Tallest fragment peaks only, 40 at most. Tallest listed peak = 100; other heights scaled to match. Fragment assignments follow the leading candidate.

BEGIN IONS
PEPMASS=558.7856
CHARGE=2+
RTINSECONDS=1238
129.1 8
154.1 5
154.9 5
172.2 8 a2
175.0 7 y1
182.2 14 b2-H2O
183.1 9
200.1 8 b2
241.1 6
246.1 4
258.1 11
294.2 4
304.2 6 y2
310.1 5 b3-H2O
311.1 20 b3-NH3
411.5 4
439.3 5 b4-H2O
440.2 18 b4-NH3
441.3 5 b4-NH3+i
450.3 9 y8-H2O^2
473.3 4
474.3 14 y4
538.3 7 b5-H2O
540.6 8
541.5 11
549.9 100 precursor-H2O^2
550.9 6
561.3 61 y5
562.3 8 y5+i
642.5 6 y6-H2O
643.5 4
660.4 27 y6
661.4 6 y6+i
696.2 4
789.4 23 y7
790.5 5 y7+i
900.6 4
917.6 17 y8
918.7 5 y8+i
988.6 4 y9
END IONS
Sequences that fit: {"QAQEVSGIER": "99%"}
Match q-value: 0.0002
Residues the ladder does not order: G7-I8

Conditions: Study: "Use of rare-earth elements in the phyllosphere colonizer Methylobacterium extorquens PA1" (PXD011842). Source species: Methylorubrum extorquens PA1. Sample conditions: strain: PA1; material: bacterial cells; setting: in planta (Arabidopsis thaliana phyllosphere). Proteins were proteolysed with trypsin. Acquisition details: instrument Orbitrap Fusion, fragmentation HCD. Fragment m/z values are accurate only to about 0.5.